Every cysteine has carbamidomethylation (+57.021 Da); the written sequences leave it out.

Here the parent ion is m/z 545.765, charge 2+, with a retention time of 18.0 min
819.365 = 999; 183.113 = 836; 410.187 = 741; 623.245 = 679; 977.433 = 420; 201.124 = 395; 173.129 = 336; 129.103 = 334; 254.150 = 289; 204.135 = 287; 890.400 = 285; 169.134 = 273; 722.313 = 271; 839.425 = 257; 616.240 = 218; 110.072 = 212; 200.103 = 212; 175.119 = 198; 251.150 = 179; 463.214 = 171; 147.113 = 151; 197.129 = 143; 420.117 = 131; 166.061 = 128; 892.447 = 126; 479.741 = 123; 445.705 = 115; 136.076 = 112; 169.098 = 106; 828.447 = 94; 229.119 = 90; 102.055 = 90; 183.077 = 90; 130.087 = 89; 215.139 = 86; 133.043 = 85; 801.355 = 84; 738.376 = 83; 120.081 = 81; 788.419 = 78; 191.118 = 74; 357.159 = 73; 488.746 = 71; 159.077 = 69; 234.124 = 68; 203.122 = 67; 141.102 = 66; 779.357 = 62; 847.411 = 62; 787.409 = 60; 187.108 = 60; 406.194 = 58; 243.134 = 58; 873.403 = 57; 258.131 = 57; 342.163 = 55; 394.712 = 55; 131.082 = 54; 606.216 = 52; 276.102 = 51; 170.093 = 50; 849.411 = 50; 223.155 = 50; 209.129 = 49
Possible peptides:
1. ISAPVCGSDGK (confidence 99%)
Modifications: only the fixed ones; Explained intensity: 71%; Protein: Uncharacterized protein LOC116307005 (LOC116307005, A0A6P8J4T9); Neutral mass: 1089.515 Da; Specificity: one end was not made by the enzyme; Stretches of unproven order: S8-D9
Ions assigned:
819.365 = 999 "y8"; 183.113 = 836 "b2-H2O"; 410.187 = 741 "y8++"; 623.245 = 679 "y6"; 977.433 = 420 "y10"; 201.124 = 395 "b2"; 173.129 = 336 "a2"; 129.103 = 334 "y1-H2O"; 254.150 = 289 "b3-H2O"; 204.135 = 287 "y2"; 890.400 = 285 "y9"; 169.134 = 273 "PV-CO internal"; 722.313 = 271 "y7"; 839.425 = 257 "?"; 616.240 = 218 "PVCGSD internal"; 110.072 = 212 "?"; 200.103 = 212 "?"; 175.119 = 198 "?"; 251.150 = 179 "?"; 463.214 = 171 "y5"; 147.113 = 151 "y1"; 197.129 = 143 "PV internal"; 420.117 = 131 "CGSD internal"; 166.061 = 128 "?"; 892.447 = 126 "?"; 479.741 = 123 "?"; 445.705 = 115 "y9++"; 136.076 = 112 "?"; 169.098 = 106 "AP internal"; 828.447 = 94 "?"; 229.119 = 90 "?"; 102.055 = 90 "?"; 183.077 = 90 "?"; 130.087 = 89 "y1-NH3"; 215.139 = 86 "?"; 133.043 = 85 "immonium C(cam)"; 801.355 = 84 "y8-H2O"; 738.376 = 83 "?"; 120.081 = 81 "?"; 788.419 = 78 "?"; 191.118 = 74 "?"; 357.159 = 73 "PVC internal"; 488.746 = 71 "?"; 159.077 = 69 "SA internal"; 234.124 = 68 "?"; 203.122 = 67 "?"; 141.102 = 66 "AP-CO internal"; 779.357 = 62 "?"; 847.411 = 62 "?"; 787.409 = 60 "?"; 187.108 = 60 "y2-NH3"; 406.194 = 58 "y4"; 243.134 = 58 "?"; 873.403 = 57 "?"; 258.131 = 57 "?"; 342.163 = 55 "?"; 394.712 = 55 "?"; 131.082 = 54 "SA-CO internal"; 606.216 = 52 "y6-NH3"; 276.102 = 51 "?"; 170.093 = 50 "?"; 849.411 = 50 "?"; 223.155 = 50 "?"; 209.129 = 49 "?"

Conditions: Species of origin: Actinia fragacea. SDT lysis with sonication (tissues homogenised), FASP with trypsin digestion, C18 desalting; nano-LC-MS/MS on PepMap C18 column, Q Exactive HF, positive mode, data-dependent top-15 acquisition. Experimental condition: extract: SDT buffer protein extract, trypsin digest. Protein digestion was performed with trypsin. Mass spectrometer Q Exactive HF, fragmentation HCD.